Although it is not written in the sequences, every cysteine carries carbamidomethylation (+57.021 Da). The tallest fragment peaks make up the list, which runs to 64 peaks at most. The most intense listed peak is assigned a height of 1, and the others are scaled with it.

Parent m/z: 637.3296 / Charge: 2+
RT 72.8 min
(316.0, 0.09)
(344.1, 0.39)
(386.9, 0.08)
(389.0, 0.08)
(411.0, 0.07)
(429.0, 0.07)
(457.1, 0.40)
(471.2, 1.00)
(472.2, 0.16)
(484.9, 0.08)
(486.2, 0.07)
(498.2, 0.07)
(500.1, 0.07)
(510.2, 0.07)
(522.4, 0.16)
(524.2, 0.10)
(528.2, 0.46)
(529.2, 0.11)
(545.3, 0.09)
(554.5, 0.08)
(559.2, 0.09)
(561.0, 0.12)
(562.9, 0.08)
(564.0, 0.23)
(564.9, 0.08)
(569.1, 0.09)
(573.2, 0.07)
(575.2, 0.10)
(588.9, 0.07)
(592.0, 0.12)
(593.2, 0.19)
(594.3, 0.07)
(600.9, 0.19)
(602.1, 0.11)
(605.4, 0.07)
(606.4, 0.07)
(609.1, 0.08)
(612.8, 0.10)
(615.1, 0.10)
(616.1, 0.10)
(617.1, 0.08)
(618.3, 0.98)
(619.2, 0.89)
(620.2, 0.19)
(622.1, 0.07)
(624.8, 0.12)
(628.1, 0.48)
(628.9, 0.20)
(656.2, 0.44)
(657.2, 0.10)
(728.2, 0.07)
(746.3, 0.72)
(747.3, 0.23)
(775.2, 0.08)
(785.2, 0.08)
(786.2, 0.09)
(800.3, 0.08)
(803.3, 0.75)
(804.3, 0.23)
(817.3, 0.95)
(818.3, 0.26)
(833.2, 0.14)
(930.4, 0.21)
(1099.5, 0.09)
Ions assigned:
316.0,a3
344.1,b3
429.0,a4
457.1,b4
471.2,y4
472.2,y4 13C
500.1,a5
510.2,b5-H2O
522.4,y9++
528.2,b5
529.2,b5 13C
618.3,y5
628.1,parent-H2O++
656.2,b6
657.2,b6 13C
728.2,y6-H2O
746.3,y6
747.3,y6 13C
785.2,b7-H2O
786.2,b7-NH3
800.3,y7-NH3
803.3,b7
804.3,b7 13C
817.3,y7
818.3,y7 13C
930.4,y8
1099.5,b10
Sequence: DDLLAQFPQAR
Reliability: secure, 99%
Other candidates: none
PTMs: none | Precursor error: -1.3 ppm | Explained intensity: 65% | Backbone bonds with an ion: 7 of 10 | Source protein: Esterase YbfF (ybfF, P75736) | Location: 215-225 | Observed mass: 1272.645 Da

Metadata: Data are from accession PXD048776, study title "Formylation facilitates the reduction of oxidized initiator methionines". The sample material stems from Escherichia coli. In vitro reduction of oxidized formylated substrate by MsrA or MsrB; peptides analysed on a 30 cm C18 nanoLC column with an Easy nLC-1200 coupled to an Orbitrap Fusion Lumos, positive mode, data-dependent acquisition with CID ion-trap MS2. Sample conditions: method: C18 nanoLC, Orbitrap Fusion Lumos, positive mode, DDA CID. The enzyme used for digestion was trypsin. Fragmentation method: CID. Fragment m/z values are accurate only to about 0.5.